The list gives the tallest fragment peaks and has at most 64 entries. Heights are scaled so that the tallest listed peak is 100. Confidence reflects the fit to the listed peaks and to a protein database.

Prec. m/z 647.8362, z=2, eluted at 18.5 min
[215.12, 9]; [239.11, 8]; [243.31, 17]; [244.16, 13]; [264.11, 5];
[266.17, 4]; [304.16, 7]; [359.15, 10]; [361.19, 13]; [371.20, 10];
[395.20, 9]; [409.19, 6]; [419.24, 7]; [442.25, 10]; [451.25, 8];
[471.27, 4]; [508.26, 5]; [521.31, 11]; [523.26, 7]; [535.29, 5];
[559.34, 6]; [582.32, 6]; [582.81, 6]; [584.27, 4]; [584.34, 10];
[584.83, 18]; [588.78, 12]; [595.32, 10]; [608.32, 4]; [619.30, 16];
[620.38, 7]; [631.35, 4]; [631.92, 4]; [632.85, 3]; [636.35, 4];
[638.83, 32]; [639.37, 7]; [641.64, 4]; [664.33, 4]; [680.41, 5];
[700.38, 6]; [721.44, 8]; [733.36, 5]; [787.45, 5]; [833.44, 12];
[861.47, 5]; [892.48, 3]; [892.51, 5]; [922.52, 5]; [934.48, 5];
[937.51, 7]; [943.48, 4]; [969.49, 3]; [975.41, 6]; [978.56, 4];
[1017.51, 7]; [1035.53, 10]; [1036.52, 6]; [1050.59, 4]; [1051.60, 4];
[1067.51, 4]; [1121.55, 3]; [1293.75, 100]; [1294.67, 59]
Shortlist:
  MKTTTLTVDER, probability 0.99
Modified residues: none | Elemental formula: C53H95N15O20S | Cleavages seen: 6 of 10 | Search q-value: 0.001 | Protein match: chorismate mutase (CCNA_01173, A0A0H3C6N4) | Residues: 1-11 | Neutral mass: 1293.658 Da | Stretches of unproven order: T5-L6, T7-D9, E10-R11
Fragment matches:
m/z 304.16: y2
m/z 619.30: y5
m/z 833.44: y7
m/z 934.48: y8
m/z 1035.53: y9
m/z 582.32: y10++
m/z 361.19: b3
m/z 1017.51: y9-H2O
m/z 638.83: precursor-H2O++
m/z 1294.67: precursor

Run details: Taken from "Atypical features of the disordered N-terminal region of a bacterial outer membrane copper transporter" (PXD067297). The sample was prepared from Caulobacter vibrioides NA1000. Experimental condition: strain: NA1000; medium: PYE. Digested with trypsin. Instrument = timsTOF Pro.